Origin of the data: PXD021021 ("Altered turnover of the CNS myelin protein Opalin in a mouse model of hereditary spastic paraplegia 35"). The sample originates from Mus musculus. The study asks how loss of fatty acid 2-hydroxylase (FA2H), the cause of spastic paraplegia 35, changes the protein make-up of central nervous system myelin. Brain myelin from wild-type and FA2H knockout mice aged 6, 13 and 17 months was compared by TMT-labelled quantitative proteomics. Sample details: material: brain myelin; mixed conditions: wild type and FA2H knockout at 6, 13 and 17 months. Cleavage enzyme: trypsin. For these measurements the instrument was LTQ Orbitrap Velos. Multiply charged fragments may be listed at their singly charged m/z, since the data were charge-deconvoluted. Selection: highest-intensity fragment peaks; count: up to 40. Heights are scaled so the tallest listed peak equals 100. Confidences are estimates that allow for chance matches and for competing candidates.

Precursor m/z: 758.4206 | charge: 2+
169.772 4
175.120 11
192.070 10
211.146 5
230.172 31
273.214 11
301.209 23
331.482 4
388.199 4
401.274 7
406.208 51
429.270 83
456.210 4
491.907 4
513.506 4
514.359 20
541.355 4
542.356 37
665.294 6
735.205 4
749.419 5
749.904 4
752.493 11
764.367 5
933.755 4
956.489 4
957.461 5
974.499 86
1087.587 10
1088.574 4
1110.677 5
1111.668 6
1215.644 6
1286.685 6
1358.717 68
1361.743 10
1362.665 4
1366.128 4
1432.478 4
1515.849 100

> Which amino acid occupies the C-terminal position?
R (arginine).

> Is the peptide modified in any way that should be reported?
Yes. To be listed: a TMT 6/10/11-plex tag on the N-terminus and deamidation on N9.

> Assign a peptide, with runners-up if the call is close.
[TMT6plex]-AQIPIVGSN[Deamidated]GSSR
Estimated confidence: 0.99
Other contenders: -

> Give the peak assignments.
175.120 -> y1+; 211.146 -> internal IP; 230.172 -> whole tag; 273.214 -> a1+; 301.209 -> b1+; 388.199 -> y4-H2O+; 401.274 -> a2+; 406.208 -> y4+; 429.270 -> b2+; 514.359 -> a3+; 542.356 -> b3+; 665.294 -> y7+; 749.419 -> precursor-H2O++; 752.493 -> b5+; 764.367 -> y8+; 956.489 -> y10-H2O+; 974.499 -> y10+; 1087.587 -> y11+; 1215.644 -> y12+; 1515.849 -> precursor+